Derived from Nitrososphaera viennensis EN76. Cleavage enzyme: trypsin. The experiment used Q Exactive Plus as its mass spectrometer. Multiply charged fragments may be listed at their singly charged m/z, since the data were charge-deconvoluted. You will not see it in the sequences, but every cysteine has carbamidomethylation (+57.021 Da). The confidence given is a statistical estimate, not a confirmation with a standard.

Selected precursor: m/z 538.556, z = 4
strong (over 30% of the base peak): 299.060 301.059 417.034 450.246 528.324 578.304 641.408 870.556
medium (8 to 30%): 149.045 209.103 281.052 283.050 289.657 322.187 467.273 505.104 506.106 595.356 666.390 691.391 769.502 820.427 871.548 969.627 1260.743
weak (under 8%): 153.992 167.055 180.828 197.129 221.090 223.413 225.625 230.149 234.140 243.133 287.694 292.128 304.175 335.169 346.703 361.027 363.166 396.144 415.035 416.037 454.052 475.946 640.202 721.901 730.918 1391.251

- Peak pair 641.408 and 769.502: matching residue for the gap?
  A gap of 128.094 fits lysine (K), residue mass 128.095.

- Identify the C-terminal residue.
  Arginine (R).

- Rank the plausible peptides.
  HAIQQLEAAGYVTKLPAKGR
Certainty: near certain, 99%

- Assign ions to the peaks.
  b(2) 209.10
int GY 221.09
b(4)++ 225.63
int TK 230.15
int LE 243.13
b(5)++ 289.66
int AGY 292.13
b(3)-H2O 304.18
b(3) 322.19
int AAGY 363.17
b(4) 450.25
y(5) 528.32
b(5) 578.30
y(11)++ 595.36
y(6) 641.41
y(13)++ 666.39
b(6) 691.39
y(14)-H2O++ 721.90
y(14)++ 730.92
y(7) 769.50
b(7) 820.43
y(8) 870.56
y(9) 969.63
y(12) 1260.74